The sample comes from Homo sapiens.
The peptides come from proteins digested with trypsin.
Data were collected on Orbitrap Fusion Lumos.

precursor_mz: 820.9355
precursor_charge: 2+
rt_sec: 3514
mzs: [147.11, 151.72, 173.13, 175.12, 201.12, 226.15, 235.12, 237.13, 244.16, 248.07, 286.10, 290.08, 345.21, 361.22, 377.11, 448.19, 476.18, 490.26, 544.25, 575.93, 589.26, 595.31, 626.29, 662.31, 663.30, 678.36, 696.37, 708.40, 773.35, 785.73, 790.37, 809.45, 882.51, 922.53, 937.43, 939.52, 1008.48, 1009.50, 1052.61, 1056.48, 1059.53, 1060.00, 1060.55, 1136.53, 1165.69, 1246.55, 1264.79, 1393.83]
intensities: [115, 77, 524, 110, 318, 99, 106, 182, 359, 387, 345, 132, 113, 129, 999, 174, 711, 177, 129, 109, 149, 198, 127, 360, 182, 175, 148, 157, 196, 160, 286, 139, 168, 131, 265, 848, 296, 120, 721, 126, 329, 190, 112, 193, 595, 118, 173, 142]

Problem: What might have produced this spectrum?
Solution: SC(cam)EVIIGSTHVLTPK [99%]

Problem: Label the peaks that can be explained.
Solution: 147.11: y1, 244.16: y2, 345.21: y3, 882.51: y8, 939.52: y9, 1052.61: y10, 1165.69: y11, 248.07: b2, 377.11: b3, 476.18: b4, 589.26: b5, 226.15: y2-H2O, 448.19: a4, 237.13: internal-HV, 290.08: internal-C(cam)E

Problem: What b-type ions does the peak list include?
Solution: b2, b3, b4 and b5.

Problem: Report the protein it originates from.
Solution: Syntaxin-binding protein 3 (STXBP3, O00186), residues 556 to 570.

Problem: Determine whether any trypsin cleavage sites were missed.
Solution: No missed sites.